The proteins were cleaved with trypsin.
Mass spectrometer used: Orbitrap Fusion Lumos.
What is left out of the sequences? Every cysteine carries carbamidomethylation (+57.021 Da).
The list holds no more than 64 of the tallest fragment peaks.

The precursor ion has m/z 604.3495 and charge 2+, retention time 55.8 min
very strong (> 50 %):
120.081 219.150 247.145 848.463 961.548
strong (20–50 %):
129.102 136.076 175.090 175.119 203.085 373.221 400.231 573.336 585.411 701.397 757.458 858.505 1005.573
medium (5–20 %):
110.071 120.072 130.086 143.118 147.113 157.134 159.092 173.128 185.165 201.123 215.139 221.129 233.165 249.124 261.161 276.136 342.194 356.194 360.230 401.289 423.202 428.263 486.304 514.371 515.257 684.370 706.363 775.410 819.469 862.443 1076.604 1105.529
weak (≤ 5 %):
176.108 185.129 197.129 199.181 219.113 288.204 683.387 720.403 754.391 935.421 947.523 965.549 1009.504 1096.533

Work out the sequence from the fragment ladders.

A precursor at m/z 604.3495 with charge 2+ means a neutral mass of 1206.684 Da.

Start at 19.018 (water plus a proton) and follow the y series from the C-terminus:
y1 175.119: +156.101 = R
y3 373.221: +198.102 = tentatively P + T, order unknown
y4 486.304: +113.083 = L/I
y5 573.336: +87.032 = S
y6 701.397: +128.061 = Q
y7 848.463: +147.066 = F
y8 961.548: +113.085 = L/I
From: last y ion; to: whole peptide (MH+); difference: 246.14 = tentatively F + V, order unknown

Take a proton (1.007) as the start and read the b series from the N-terminus:
b2 247.145: +246.138 = tentatively F + V, order unknown
b3 360.230: +113.085 = L/I

Reading, N- to C-terminus: [gap 246.138]LFQSL[gap 198.102]R (unresolved stretches are given as masses). I and L are not distinguished.

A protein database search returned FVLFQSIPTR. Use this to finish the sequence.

246.138 Da is FV, whose residues add up to 246.137.
198.102 Da is PT, whose residues add up to 198.100.
The peptide's calculated mass is 1206.676 Da.

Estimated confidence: very high
Explained peaks:
175.119 → y1+
373.221 → y3+
486.304 → y4+
573.336 → y5+
701.397 → y6+
848.463 → y7+
961.548 → y8+
247.145 → b2+
360.230 → b3+
356.194 → y3-NH3+
683.387 → y6-H2O+
684.370 → y6-NH3+
342.194 → y6-H2O++
219.150 → a2+
173.128 → internal-SI-CO
201.123 → internal-SI
233.165 → internal-LF-CO
261.161 → internal-LF
276.136 → internal-FQ
120.081 → Imm-F